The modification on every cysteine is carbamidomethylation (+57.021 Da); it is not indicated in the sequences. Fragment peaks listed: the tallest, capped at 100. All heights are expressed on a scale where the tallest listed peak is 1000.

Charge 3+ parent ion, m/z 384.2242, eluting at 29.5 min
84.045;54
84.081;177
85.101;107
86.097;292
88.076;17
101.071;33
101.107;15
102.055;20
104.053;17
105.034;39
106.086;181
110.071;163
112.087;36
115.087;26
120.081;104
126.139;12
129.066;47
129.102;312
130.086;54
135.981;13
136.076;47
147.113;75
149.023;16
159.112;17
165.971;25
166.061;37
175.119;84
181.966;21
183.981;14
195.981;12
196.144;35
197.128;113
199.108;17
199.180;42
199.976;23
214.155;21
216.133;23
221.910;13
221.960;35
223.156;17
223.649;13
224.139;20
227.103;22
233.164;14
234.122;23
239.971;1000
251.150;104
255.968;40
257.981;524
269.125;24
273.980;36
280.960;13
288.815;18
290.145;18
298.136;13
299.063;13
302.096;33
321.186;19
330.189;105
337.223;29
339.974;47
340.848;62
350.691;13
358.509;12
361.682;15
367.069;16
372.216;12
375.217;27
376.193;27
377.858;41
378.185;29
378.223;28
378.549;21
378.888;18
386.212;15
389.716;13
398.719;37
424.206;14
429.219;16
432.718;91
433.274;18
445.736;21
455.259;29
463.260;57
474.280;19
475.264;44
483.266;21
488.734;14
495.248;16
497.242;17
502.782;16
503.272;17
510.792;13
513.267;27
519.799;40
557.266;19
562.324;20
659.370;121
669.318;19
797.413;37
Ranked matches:
1. QILHPEASKK | 0.99
Formula: C51H87N15O15
Calculated monoisotopic mass: 1149.6506 Da
Precursor error: +0.1 ppm
Share of listed intensity explained: 32%
Cleavages seen: 6 of 9
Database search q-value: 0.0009
Observed mass: 1149.651 Da
Order not fixed by the main ion series: Q1-I2, A7-K9
Peaks accounted for: {"E-18 immonium": 84.045, "K-17 immonium": 84.081, "L/I immonium": 86.097, "a1": 101.071, "K immonium": 101.107, "E immonium": 102.055, "H immonium": 110.071, "y1-18": 129.102, "y1-17": 130.086, "y1": 147.113, "a2": 214.155, "b2-18": 224.139, "y6-18^2": 321.186, "y6^2": 330.189, "b3-18": 337.223, "b6-18^2": 350.691, "precursor-18^3": 378.223, "precursor-17^3": 378.549, "b7-18^2": 386.212, "y7-18^2": 389.716, "y7^2": 398.719, "y4": 433.274, "y8^2": 455.259, "b4-18": 474.280, "b4-17": 475.264, "b9^2": 502.782, "internal-PEASK": 513.267, "y5": 562.324, "y6": 659.370}

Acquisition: The study covers Homo sapiens and Mus musculus. Peptides were produced with trypsin as the protease. The instrument used was Q Exactive.